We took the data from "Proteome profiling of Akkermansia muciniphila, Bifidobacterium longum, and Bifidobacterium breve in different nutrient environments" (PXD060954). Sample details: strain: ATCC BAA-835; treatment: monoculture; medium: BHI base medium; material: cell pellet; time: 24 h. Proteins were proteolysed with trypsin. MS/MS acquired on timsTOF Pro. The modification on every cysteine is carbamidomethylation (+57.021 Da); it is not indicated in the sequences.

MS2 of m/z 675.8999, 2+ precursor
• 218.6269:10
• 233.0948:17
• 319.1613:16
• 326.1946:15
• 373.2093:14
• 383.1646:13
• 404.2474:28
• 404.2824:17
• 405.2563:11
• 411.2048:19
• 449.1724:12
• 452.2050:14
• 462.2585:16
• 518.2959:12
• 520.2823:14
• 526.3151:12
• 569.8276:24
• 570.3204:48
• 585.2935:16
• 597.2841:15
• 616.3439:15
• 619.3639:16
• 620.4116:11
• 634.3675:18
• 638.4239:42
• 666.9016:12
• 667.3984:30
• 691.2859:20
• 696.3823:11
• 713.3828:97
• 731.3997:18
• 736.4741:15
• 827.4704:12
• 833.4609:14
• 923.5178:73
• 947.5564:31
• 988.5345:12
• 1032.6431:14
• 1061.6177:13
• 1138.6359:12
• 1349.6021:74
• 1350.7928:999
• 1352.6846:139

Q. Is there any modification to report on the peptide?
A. No, nothing to report.

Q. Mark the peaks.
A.
1350.79	precursor
713.38	y7
923.52	y9
638.42	b6
947.56	b9
667.40	precursor-NH3(2+)
404.25	y4
569.83	y11(2+)
462.26	y9(2+)
619.36	y12(2+)
526.32	y10(2+)
666.90	precursor-H2O(2+)
1138.64	y11
620.41	b6-H2O

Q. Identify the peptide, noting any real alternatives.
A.
1) LVSKPLPPDLGSK	confident, 99%